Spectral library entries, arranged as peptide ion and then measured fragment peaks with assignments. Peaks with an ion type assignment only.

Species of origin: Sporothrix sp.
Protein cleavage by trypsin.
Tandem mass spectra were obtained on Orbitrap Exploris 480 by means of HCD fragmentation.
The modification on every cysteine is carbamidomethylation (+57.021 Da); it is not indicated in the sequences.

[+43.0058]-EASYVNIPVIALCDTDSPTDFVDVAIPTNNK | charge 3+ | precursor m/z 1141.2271
120.081 [9] = F immonium
129.102 [9] = y1-H2O+
136.075 [12] = Y immonium
147.113 [4] = y1+
169.134 [6] = internal PV-CO
173.056 [10] = b1+
183.149 [4] = internal IP-CO
197.129 [8] = internal PV
211.145 [6] = internal IP
230.114 [7] = y4-NH3++
244.094 [10] = b2+
244.130 [6] = y2-NH3+
261.157 [5] = y2+
310.213 [4] = internal IPV
313.113 [26] = b3-H2O+
331.125 [13] = b3+
375.200 [6] = y3+
377.185 [4] = internal YVN
381.249 [8] = internal PVIA
476.176 [33] = b4-H2O+
494.188 [16] = b4+
494.337 [5] = internal PVIAL
555.289 [5] = y5-H2O+
556.273 [12] = y5-NH3+
573.299 [100] = y5+
593.256 [15] = b5+
686.386 [15] = y6+
707.296 [4] = b6+
757.422 [13] = y7+
803.364 [4] = b7-NH3+
820.381 [22] = b7+
971.513 [6] = y9+
1111.578 [4] = b10-H2O+
1530.781 [4] = y14+
ID confidence: 0.90